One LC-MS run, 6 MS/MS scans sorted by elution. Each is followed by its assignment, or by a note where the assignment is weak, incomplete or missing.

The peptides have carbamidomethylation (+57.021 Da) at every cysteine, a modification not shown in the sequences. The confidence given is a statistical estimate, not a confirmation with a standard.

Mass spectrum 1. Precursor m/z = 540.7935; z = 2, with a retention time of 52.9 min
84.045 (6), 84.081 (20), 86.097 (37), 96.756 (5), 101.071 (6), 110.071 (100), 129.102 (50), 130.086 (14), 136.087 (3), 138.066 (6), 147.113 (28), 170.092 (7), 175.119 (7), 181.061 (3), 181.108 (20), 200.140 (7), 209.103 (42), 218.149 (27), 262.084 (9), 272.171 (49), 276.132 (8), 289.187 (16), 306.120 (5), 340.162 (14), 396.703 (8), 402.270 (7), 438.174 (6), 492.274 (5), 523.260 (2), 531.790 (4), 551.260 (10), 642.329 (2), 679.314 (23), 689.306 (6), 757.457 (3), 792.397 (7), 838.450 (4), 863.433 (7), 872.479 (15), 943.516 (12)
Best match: HADNLQLAAK [0.99]
Formula: C46H77N15O15; Precursor mass error: +0.1 ppm; Share of listed intensity explained: 83%; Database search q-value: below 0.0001; Precursor neutral mass: 1079.572 Da
What each peak is:
110.071 imm(H)
129.102 y1-18
209.103 b2
86.097 imm(L/I)
147.113 y1
218.149 y2
679.314 b6
84.081 imm(K-17)
181.108 a2
289.187 y3
872.479 y8
340.162 b6^2+
130.086 y1-17
943.516 y9
551.260 b5
396.703 b7^2+
276.132 b5^2+
792.397 b7
402.270 y4
200.140 y2-18
863.433 b8
101.071 imm(Q)
84.045 imm(Q-17)
438.174 b4
306.120 b3-18
531.790 prec-18^2+
757.457 y7
523.260 a5

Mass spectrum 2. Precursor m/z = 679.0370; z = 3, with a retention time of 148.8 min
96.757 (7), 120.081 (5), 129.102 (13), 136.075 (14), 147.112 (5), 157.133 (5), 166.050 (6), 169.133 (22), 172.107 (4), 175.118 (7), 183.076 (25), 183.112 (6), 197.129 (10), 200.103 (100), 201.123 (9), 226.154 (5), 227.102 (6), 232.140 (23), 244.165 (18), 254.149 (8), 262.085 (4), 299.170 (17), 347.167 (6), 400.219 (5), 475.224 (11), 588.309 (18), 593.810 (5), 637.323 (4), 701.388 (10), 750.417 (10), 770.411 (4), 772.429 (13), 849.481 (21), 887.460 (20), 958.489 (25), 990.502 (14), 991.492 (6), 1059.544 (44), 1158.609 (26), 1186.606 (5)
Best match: KPANPELVPVGYANQNVPK [0.90]
Formula: C92H147N25O27; Precursor mass error: -0.3 ppm; Share of listed intensity explained: 26%; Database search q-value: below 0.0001; Precursor neutral mass: 2034.089 Da
What each peak is:
849.481 b8
887.460 b17-18^2+
244.165 y2
990.502 y9
136.075 imm(Y)
129.102 y1-18
750.417 b7
254.149 int. PVG
1186.606 y11
147.112 y1
226.154 b2
593.810 y11^2+
770.411 y7
637.323 b6
Likely also present: AQVTADAILQDGR (2+), giving y1 175.118, b2 200.103, y2 232.140, b3 299.170, y3 347.167, b4 400.219, y4 475.224, y5 588.309, y6 701.388, y7 772.429, y9 958.489, y10 1059.544, y11 1158.609

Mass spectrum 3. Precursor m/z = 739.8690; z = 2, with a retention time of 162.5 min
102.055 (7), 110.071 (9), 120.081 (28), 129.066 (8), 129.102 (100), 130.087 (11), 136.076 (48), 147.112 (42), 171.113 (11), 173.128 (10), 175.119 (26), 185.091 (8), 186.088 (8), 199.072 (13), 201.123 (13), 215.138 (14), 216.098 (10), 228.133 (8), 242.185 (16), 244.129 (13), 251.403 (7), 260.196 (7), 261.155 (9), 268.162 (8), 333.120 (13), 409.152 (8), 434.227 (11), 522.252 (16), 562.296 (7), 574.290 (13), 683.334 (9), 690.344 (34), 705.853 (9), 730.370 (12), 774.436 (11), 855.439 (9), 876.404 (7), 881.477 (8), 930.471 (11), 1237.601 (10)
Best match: no reliable match
Precursor neutral mass: 1477.723 Da

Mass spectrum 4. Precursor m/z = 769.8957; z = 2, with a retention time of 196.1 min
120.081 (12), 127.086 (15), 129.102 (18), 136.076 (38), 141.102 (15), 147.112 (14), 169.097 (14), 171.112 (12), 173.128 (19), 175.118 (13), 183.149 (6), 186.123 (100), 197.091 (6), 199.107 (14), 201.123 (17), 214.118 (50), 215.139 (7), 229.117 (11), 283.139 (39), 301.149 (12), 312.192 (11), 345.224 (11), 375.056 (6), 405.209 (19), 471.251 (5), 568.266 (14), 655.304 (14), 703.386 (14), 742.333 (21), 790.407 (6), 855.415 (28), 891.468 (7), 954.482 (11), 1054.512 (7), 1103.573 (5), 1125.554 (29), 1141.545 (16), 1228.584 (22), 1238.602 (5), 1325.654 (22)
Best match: NVSLGNVLSSYGSNK [0.99]
Formula: C65H107N19O24; Precursor mass error: +2.1 ppm; Share of listed intensity explained: 69%; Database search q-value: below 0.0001; Precursor neutral mass: 1537.777 Da
What each peak is:
186.123 a2
214.118 b2
283.139 b3-18
136.076 imm(Y)
1125.554 y11
855.415 y8
1325.654 y13
742.333 y7
173.128 int. SL-28
405.209 y4
129.102 y1-18
201.123 int. SL
655.304 y6
568.266 y5
147.112 y1
171.112 int. LG
301.149 b3
954.482 y9
197.091 b2-17
471.251 b5

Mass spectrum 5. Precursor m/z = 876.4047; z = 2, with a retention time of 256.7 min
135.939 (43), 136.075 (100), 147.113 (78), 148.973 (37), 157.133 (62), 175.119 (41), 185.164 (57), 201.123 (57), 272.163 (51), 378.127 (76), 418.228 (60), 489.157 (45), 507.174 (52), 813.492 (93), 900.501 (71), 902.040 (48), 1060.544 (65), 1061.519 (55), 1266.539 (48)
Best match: no reliable match
Precursor neutral mass: 1750.795 Da

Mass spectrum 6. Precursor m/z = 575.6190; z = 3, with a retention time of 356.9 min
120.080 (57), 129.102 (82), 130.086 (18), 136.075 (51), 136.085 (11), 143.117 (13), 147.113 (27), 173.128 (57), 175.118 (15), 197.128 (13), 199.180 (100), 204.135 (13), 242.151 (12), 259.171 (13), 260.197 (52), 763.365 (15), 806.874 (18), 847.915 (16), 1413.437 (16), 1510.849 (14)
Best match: no confident match
Precursor neutral mass: 1723.835 Da

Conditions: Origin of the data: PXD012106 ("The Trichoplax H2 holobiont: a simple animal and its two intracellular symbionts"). Source species: Trichoplax sp. H2. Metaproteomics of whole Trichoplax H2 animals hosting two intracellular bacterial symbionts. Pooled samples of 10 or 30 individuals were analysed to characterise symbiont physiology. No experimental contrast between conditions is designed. Conditions of this sample: material: whole animals. Digestion enzyme: trypsin. Acquisition details: instrument Q Exactive, fragmentation HCD.